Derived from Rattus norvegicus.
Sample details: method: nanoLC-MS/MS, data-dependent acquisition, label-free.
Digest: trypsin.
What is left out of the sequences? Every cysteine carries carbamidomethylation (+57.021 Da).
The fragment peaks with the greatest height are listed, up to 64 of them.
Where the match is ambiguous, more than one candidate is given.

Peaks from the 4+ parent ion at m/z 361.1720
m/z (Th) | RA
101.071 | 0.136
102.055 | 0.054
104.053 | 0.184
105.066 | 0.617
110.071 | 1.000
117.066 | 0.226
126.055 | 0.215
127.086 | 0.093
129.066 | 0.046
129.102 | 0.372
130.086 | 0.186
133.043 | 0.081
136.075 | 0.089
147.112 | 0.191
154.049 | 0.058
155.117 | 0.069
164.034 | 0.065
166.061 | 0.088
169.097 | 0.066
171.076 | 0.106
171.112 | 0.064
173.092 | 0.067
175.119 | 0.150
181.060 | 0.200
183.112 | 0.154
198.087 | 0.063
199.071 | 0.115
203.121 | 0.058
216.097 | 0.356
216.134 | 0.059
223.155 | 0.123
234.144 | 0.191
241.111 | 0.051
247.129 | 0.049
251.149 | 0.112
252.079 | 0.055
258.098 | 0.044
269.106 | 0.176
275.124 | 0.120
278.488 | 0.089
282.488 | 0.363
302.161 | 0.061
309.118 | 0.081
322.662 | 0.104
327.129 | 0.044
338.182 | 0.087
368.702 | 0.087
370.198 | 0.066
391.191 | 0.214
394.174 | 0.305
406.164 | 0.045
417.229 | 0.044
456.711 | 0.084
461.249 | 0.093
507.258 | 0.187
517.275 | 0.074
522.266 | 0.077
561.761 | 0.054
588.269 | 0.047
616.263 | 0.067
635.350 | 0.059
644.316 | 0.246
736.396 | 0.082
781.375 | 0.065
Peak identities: y1 +K at 147.112; y2 +S at 234.144; y3 +C at 394.174; y4 +I at 507.258; y5 +H at 644.316; y5^2 at 322.662; y6 +H at 781.375; y6^2 at 391.191; y7^2 +M at 456.711; b2 +SQ at 216.097; y1-H2O at 129.102; y1-NH3 at 130.086; y2-H2O at 216.134; y9-NH3^2 at 561.761; b2-H2O at 198.087; b2-NH3 at 199.071; internal HI-CO at 223.155; internal MH-CO at 241.111; internal HH-CO at 247.129; internal HI at 251.149; internal MH at 269.106; internal HH at 275.124; internal MHH at 406.164; imm Q at 101.071; imm M at 104.053; imm H at 110.071; imm C(cam) at 133.043
First choice: SQSQVMHHICSK
Estimated probability: 0.99
PTMs: only the fixed ones
Formula: C58H96N20O19S2
Theoretical neutral mass: 1440.6602 Da
Explained intensity: 55%
Cleavages seen: 8 of 11
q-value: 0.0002
Observed mass: 1440.659 Da
Order not fixed by the main ion series: S1-Q2, S3-V5